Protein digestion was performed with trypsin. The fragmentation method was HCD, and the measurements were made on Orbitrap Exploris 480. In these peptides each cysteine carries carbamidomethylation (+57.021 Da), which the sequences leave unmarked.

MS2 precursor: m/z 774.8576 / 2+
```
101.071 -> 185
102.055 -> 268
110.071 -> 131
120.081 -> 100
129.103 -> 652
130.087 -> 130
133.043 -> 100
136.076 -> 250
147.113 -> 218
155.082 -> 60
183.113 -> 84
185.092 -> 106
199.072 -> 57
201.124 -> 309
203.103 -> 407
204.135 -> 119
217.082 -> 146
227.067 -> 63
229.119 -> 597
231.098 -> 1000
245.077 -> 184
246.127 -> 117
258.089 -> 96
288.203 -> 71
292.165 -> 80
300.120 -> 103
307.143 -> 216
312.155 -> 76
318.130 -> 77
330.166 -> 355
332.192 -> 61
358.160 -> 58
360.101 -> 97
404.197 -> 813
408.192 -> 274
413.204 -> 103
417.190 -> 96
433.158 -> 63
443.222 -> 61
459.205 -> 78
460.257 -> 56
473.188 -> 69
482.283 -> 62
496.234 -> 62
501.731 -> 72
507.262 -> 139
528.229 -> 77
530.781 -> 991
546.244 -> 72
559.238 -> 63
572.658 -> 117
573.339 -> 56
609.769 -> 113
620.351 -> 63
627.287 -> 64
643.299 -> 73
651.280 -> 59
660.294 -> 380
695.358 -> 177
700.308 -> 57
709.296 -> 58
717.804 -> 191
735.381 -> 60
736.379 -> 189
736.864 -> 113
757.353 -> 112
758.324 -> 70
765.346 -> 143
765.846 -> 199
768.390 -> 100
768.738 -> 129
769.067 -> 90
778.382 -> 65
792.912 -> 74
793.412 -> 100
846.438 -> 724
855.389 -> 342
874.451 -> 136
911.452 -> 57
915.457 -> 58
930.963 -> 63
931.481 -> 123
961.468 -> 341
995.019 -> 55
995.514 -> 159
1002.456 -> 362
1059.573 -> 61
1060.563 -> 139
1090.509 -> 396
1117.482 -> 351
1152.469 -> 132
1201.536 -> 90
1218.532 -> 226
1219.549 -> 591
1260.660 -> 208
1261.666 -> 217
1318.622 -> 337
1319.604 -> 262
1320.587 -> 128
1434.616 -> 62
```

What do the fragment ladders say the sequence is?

The precursor at m/z 774.8576 with charge 2+ has a neutral mass of 1547.701 Da.

y series, reading in from the C-terminus, initial value water plus a proton (19.018):
y1 147.113: +128.095 = K
y2 307.143: +160.030 = C(+57.02)
y3 408.192: +101.049 = T
y4 507.262: +99.070 = V
y5 620.351: +113.089 = L/I
y7 846.438: +226.087 = a gap that could be E + P
y8 961.468: +115.030 = D
y9 1090.509: +129.041 = E
y10 1219.549: +129.040 = E
y11 1318.622: +99.073 = V
Spacing between the final y ion and MH+: 230.09 = a gap that could be E + T

b-ion series, N-terminus onward, starting at 1.007 (a proton):
b2 231.098: +230.091 = a gap that could be E + T, or M + V
b3 330.166: +99.068 = V
b4 459.205: +129.039 = E

From these steps alone: [230.091 Da]VEED[226.087 Da]LVTCK. I and L are not distinguished.

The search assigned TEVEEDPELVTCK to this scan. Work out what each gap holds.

The gap of 230.091 is TE, calculated 230.090.
The gap of 226.087 is PE, calculated 226.095.
Whole peptide: calculated 1547.703 Da, measured 1547.701.

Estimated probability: 99%
Interpreted peaks: 102.055 -> imm. E; 129.103 -> y1-H2O; 130.087 -> y1-NH3; 133.043 -> imm. C(cam); 147.113 -> y1; 203.103 -> a2; 231.098 -> b2; 307.143 -> y2; 312.155 -> b3-H2O; 330.166 -> b3; 358.160 -> internal EVE; 408.192 -> y3; 459.205 -> b4; 473.188 -> internal VEED; 507.262 -> y4; 620.351 -> y5; 846.438 -> y7; 961.468 -> y8; 1090.509 -> y9; 1201.536 -> y10-H2O; 1219.549 -> y10; 1318.622 -> y11